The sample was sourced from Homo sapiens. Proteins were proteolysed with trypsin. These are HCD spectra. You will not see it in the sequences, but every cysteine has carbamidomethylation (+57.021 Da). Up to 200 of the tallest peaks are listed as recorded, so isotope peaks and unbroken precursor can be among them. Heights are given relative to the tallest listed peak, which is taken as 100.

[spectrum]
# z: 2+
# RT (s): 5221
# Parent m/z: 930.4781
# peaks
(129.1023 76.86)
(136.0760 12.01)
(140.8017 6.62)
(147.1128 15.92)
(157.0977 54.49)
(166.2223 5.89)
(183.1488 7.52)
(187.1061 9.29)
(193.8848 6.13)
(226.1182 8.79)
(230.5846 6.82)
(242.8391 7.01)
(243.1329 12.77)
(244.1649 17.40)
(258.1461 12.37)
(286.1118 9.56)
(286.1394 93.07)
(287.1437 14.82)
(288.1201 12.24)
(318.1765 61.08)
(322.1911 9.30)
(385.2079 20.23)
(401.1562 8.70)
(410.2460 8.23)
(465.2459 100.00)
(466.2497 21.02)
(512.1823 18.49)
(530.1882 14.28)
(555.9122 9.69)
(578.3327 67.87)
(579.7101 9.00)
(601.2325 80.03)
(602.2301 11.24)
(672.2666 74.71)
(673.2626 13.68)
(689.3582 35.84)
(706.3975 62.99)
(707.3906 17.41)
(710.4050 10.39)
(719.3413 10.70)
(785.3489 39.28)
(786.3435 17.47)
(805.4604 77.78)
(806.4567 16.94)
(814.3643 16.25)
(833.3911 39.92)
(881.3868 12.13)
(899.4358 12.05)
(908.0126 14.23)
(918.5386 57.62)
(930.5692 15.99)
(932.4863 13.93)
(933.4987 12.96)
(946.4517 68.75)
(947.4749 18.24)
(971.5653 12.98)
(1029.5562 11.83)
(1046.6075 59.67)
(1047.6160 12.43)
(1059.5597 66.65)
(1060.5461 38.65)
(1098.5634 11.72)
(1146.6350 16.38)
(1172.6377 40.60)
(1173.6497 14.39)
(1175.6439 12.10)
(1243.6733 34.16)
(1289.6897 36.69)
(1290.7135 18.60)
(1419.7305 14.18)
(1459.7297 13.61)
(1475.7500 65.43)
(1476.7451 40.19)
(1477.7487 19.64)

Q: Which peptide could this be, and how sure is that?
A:
* (+43.01)-LEVGENEQIVQIFGNK | 99%

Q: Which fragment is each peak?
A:
mz,ion
147.1128,y1
318.1765,y3
465.2459,y4
578.3327,y5
706.3975,y6
805.4604,y7
918.5386,y8
1046.6075,y9
1175.6439,y10
1289.6897,y11
1475.7500,y13
157.0977,b1
286.1394,b2
385.2079,b3
814.3643,b7
689.3582,y6-NH3
1029.5562,y9-NH3
129.1023,a1
258.1461,a2
287.1437,b2 isotope
466.2497,y4 isotope
806.4567,y7 isotope
1047.6160,y9 isotope
1476.7451,y13 isotope
1477.7487,y13 2nd isotope

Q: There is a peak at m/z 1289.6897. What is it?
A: m/z 1289.6897 = y11; the last 11 residues (NEQIVQIFGNK), charge 1+.

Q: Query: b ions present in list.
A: b1, b2, b3 and b7.

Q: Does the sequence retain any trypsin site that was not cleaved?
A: No missed cleavages.